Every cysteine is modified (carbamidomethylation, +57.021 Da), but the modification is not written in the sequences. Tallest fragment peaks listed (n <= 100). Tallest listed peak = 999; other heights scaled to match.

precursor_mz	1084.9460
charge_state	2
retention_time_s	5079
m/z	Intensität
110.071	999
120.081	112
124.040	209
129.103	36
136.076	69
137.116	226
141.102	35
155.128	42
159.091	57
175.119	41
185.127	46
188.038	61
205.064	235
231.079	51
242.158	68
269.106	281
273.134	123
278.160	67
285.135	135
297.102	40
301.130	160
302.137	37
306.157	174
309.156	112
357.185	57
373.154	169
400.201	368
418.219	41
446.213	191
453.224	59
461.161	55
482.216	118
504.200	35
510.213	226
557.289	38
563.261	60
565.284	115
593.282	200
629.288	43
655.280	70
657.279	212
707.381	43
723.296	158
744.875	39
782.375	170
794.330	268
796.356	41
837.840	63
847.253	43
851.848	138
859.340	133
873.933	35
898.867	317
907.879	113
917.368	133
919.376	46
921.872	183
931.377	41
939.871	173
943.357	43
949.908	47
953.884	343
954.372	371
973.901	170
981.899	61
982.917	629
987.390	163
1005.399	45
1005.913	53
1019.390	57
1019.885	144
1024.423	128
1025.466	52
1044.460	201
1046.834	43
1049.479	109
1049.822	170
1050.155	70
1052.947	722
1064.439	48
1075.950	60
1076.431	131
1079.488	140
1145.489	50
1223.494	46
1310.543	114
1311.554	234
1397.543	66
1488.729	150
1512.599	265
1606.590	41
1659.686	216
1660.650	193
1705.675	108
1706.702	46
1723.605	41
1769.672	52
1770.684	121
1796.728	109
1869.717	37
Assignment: GM[+15.9949]PAHFSDSAQTEACYHML
Posterior probability: 0.99
Competing matches: none found
Mods: oxidation on M2; Elemental formula: C91H133N25O31S3; Cleavages seen: 13 of 18; Protein match: Fermitin family homolog 3 (FERMT3, Q86UX7); Residues: 180-198; Order not shown by the fragments: G1-M2, P3-A4, S7-D8, A10-Q11, T12-E13
Peak annotations:
- 110.071: imm. H
- 120.081: imm. F
- 136.076: imm. Y
- 205.064: b_2
- 269.106: HM internal
- 273.134: YH-CO internal
- 285.135: HF internal
- 301.130: YH internal
- 302.137: TEA internal
- 306.157: PAH internal
- 309.156: b_4-CH4SO
- 373.154: b_4
- 400.201: y_3
- 446.213: b_5-CH4SO
- 453.224: PAHF internal
- 461.161: CYH internal
- 482.216: a_5
- 510.213: b_5
- 563.261: y_4
- 593.282: b_6-CH4SO
- 629.288: a_6
- 655.280: PAHFSD internal
- 657.279: b_6
- 723.296: y_5
- 794.330: y_6
- 859.340: b_8
- 898.867: y_15++
- 953.884: b_17++
- 973.901: y_17-H2O++
- 982.917: y_17++
- 1019.390: b_18++
- 1024.423: y_8
- 1052.947: precursor-CH4SO++
- 1075.950: precursor-H2O++
- 1076.431: precursor-NH3++
- 1145.489: b_11
- 1223.494: y_10
- 1310.543: y_11
- 1311.554: b_13-CH4SO
- 1512.599: y_13
- 1659.686: y_14
- 1769.672: b_16
- 1796.728: y_15

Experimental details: The sample material stems from Homo sapiens. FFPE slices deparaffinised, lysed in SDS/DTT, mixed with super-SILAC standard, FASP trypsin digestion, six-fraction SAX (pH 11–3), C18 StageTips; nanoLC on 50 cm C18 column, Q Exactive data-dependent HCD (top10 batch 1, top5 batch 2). Sample conditions: material: formalin-fixed paraffin-embedded tumor tissue; clinical group: diffuse large B-cell lymphoma; mixed: patient tumor and super-SILAC cell line standard; extract: tryptic peptides, strong anion exchange fractionation. MS2 fragmentation method: HCD.